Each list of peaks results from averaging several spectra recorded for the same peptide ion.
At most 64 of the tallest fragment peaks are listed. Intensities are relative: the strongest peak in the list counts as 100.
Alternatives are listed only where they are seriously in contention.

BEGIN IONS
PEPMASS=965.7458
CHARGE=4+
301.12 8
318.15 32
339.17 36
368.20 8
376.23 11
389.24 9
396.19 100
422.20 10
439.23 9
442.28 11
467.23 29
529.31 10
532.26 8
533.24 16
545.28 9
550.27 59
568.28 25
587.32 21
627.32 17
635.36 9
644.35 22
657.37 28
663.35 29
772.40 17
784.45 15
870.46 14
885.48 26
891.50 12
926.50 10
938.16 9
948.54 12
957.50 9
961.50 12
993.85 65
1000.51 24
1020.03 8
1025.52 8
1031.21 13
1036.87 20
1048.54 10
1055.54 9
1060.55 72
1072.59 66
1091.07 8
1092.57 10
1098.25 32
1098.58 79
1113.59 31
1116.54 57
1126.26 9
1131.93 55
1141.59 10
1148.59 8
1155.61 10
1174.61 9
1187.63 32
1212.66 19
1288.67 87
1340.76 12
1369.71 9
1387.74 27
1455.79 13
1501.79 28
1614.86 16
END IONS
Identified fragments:
* 442.28 = y4
* 529.31 = y5
* 657.37 = y6
* 772.40 = y7
* 885.48 = y8
* 1000.51 = y9
* 1113.59 = y10
* 1212.66 = y11
* 1340.76 = y12
* 1455.79 = y13
* 870.46 = y15++
* 1020.03 = y18++
* 961.50 = y25+++
* 993.85 = y26+++
* 1036.87 = y27+++
* 1060.55 = y28+++
* 1098.25 = y29+++
* 1131.93 = y30+++
* 1155.61 = y31+++
* 1174.61 = y32+++
* 339.17 = b3
* 396.19 = b4
* 467.23 = b5
* 568.28 = b6
* 550.27 = b6-H2O
* 663.35 = b7-H2O
* 368.20 = a4
* 439.23 = a5
* 532.26 = int. PYRD
* 1098.58 = y29+++ 13C
Hits:
* Q(-17.03)LNGATIAEPAPYRDIQGLEHFDKVIDIDQSPIGR | 0.99
Explained intensity: 58%
From protein: UvrABC system protein A (uvrA, P0A698)
Protein positions: 661-695
Organism: Escherichia coli

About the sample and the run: The sample derives from Escherichia coli. Method used for fragmentation: HCD.